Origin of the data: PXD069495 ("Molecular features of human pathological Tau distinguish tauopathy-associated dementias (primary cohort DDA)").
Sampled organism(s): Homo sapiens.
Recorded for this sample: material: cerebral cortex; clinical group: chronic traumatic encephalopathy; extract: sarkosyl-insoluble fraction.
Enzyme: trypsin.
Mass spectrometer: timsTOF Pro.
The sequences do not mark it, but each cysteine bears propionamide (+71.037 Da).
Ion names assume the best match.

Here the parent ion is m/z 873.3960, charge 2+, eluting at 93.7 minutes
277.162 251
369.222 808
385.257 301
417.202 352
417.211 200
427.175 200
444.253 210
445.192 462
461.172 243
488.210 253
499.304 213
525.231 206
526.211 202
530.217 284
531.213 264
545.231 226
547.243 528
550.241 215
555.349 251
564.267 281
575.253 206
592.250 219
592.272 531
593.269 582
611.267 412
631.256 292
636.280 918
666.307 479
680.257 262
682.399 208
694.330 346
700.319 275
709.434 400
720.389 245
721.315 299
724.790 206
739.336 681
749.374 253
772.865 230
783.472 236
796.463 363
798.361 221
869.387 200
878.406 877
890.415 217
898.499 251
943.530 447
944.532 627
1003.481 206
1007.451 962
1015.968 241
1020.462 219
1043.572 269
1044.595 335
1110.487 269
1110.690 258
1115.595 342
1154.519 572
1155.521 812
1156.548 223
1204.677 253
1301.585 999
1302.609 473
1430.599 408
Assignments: 636.280 is y6 | 749.374 is y7 | 878.406 is y8 | 1007.451 is y9 | 1154.519 is y10 | 1301.585 is y11 | 445.192 is b4 | 739.336 is b6 | 1110.487 is b9 | 417.202 is y4-NH3 | 427.175 is b4-H2O | 721.315 is b6-H2O | 1155.521 is y10 isotope
Plausible peptides:
- N(+0.98)SIEFFEEISDEASK: very likely, 85%
Modified residues: deamidation on N1
Precursor mass error: +5.4 ppm
Source protein: Ankyrin-2 (ANK2, Q01484)
Organism: Homo sapiens
Neutral mass: 1744.777 Da
Order taken from the database: N1-E4, S10-K15